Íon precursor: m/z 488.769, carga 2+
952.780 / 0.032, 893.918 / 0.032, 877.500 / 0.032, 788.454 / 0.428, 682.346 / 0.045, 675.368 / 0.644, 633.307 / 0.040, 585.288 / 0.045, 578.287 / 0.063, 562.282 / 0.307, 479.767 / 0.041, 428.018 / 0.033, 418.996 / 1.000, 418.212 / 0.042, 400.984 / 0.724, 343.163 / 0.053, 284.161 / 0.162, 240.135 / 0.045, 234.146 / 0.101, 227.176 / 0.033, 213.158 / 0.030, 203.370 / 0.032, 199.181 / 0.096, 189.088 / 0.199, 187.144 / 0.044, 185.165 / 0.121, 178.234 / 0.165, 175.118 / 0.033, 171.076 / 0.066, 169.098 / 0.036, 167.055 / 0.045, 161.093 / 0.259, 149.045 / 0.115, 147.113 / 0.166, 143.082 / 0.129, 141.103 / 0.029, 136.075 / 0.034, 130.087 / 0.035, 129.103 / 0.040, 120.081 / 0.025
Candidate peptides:
1. STLLDNVSK (confident, 98%)
Formula: C41H73N11O16
Measured neutral mass: 975.523 Da
Explained peaks:
952.780 / 0.032 "unassigned", 893.918 / 0.032 "unassigned", 877.500 / 0.032 "unassigned", 788.454 / 0.428 "y7", 682.346 / 0.045 "unassigned", 675.368 / 0.644 "y6", 633.307 / 0.040 "unassigned", 585.288 / 0.045 "unassigned", 578.287 / 0.063 "unassigned", 562.282 / 0.307 "y5", 479.767 / 0.041 "p-H2O²⁺", 428.018 / 0.033 "unassigned", 418.996 / 1.000 "unassigned", 418.212 / 0.042 "unassigned", 400.984 / 0.724 "unassigned", 343.163 / 0.053 "int. LDN", 284.161 / 0.162 "b3-H2O", 240.135 / 0.045 "unassigned", 234.146 / 0.101 "y2", 227.176 / 0.033 "int. LL", 213.158 / 0.030 "unassigned", 203.370 / 0.032 "unassigned", 199.181 / 0.096 "int. LL-CO", 189.088 / 0.199 "b2", 187.144 / 0.044 "unassigned", 185.165 / 0.121 "unassigned", 178.234 / 0.165 "unassigned", 175.118 / 0.033 "unassigned", 171.076 / 0.066 "b2-H2O", 169.098 / 0.036 "unassigned", 167.055 / 0.045 "unassigned", 161.093 / 0.259 "a2", 149.045 / 0.115 "unassigned", 147.113 / 0.166 "y1", 143.082 / 0.129 "unassigned", 141.103 / 0.029 "unassigned", 136.075 / 0.034 "unassigned", 130.087 / 0.035 "y1-NH3", 129.103 / 0.040 "y1-H2O", 120.081 / 0.025 "unassigned"

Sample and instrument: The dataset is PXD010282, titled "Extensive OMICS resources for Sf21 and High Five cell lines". The study covers Spodoptera frugiperda and Trichoplusia ni. Experimental condition: strain: High Five; material: cells; extract: tryptic peptides, high pH reversed-phase prefractionated; method: MaxQuant Andromeda peak list, HCD FTMS. Proteins were cut into peptides with trypsin. Peaks come from MaxQuant's processed lists, in which most multiply charged fragments are given as 1+.